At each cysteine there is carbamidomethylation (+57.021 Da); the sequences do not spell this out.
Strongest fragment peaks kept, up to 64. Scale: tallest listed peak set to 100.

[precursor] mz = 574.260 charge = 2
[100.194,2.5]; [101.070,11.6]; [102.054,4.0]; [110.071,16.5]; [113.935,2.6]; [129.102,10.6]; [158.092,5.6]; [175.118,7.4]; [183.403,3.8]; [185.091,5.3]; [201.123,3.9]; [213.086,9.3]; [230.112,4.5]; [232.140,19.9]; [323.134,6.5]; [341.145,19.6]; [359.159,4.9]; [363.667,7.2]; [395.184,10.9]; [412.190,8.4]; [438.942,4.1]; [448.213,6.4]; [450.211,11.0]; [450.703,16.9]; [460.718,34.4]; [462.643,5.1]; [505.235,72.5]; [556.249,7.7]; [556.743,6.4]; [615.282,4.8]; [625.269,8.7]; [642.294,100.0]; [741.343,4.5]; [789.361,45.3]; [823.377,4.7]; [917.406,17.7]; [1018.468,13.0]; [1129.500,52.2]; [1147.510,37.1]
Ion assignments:
175.118	y1
232.140	y2
448.213	y4
505.235	y5
642.294	y6
789.361	y7
395.184	y7(2+)
1018.468	y9
359.159	b3
158.092	y1-NH3
450.211	y8-H2O(2+)
450.703	y8-NH3(2+)
213.086	b2-H2O
341.145	b3-H2O
625.269	b5-H2O
102.054	a1
1147.510	prec
230.112	internal-TQ
101.070	immonium Q
110.071	immonium H
ID: ETQFHGSEGR
Conf.: 99%
PTMs: none
Formula: C47H70N16O18
Theoretical neutral mass: 1146.5054 Da
Bonds covered: 7 of 9
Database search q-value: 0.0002
Observed mass: 1146.505 Da
Stretches of unproven order: T2-Q3, S7-E8

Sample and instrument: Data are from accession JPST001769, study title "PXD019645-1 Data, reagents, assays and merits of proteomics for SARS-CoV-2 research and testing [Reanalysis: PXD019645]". Digestion of the proteins employed trypsin. The data come from Orbitrap Fusion Lumos.